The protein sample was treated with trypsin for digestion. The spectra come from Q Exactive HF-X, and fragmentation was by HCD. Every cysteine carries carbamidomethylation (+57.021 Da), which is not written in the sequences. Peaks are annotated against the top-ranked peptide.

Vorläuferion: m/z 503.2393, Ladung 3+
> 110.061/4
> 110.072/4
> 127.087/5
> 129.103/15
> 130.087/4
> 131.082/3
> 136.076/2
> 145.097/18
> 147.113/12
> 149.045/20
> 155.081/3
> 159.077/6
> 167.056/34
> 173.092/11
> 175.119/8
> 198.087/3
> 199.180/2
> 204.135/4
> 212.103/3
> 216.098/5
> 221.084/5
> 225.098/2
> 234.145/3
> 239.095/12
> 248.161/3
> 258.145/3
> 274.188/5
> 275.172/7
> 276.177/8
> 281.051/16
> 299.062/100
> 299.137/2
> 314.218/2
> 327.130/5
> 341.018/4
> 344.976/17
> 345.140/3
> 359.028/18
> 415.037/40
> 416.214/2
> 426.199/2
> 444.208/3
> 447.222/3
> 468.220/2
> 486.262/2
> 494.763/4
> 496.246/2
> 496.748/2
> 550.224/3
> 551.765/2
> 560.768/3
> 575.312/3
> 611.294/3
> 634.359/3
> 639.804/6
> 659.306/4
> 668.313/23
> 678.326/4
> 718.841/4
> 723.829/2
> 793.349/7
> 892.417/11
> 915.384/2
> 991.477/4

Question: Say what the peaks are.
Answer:
- 668.313: y12^2
- 145.097: a2
- 129.103: y1-18
- 147.113: y1
- 173.092: b2
- 892.417: y7
- 793.349: y6
- 639.804: y11^2
- 216.098: internal TGG
- 130.087: y1-17
- 718.841: y13^2
- 991.477: y8
- 678.326: y5
- 659.306: y12-18^2
- 550.224: y4
- 345.140: internal GGTE
- 611.294: y10^2
- 198.087: internal TGG-18
- 560.768: y9^2
- 155.081: b2-18
- 212.103: b3-18
- 258.145: y2-18
- 551.765: y9-18^2
- 496.748: y8^2 M+1
- 496.246: y8^2

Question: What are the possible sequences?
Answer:
#1 ATGGTEVVDKNCEK | 99%

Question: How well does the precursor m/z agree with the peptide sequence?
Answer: theoretical_mz=503.2401; error=-1.6 ppm.

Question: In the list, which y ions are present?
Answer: y1, y4, y5, y6, y7, y8, y9, y10, y11, y12 and y13.

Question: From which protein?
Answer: proteasome endopeptidase complex (Esi_0232_0007, D7FSE0), residues 86 to 99.